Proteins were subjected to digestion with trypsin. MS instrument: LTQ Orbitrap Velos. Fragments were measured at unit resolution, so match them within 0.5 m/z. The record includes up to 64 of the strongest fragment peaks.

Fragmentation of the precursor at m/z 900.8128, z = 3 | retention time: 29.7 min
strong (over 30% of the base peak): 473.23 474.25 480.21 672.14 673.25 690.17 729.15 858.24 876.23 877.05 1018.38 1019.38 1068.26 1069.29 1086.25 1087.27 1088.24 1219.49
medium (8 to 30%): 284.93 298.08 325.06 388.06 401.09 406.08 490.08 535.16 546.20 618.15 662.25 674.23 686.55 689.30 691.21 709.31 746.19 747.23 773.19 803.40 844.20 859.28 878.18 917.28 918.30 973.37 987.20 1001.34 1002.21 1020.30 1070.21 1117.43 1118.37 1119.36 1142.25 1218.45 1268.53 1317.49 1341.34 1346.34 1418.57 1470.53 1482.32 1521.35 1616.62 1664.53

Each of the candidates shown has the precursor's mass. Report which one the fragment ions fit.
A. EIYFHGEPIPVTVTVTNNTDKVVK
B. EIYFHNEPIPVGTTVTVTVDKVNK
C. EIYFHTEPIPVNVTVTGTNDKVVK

EIYFHGEPIPVTVTVTNNTDKVVK, option A.

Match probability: 99%
Ions assigned:
b3-H2O: 388.06
b3: 406.08
y4: 473.23
y4 iso1: 474.25
b5-H2O: 672.14
y6: 689.30
b5: 690.17
b5 iso1: 691.21
b6-H2O: 729.15
b6: 747.23
y7: 803.40
b7-H2O: 858.24
b7-H2O iso1: 859.28
b7: 876.23
b7 iso1: 877.05
y8: 917.28
y8 iso1: 918.30
b8: 973.37
y9-NH3: 1001.34
y9-NH3 iso1: 1002.21
y9: 1018.38
y9 iso1: 1019.38
b9-H2O: 1068.26
b9-H2O iso1: 1069.29
b9: 1086.25
b9 iso1: 1087.27
y10: 1117.43
y10 iso1: 1118.37
y11: 1218.45
b22-H2O²⁺ or b22-NH3²⁺: 1219.49
b23-H2O²⁺: 1268.53
y12: 1317.49
y13: 1418.57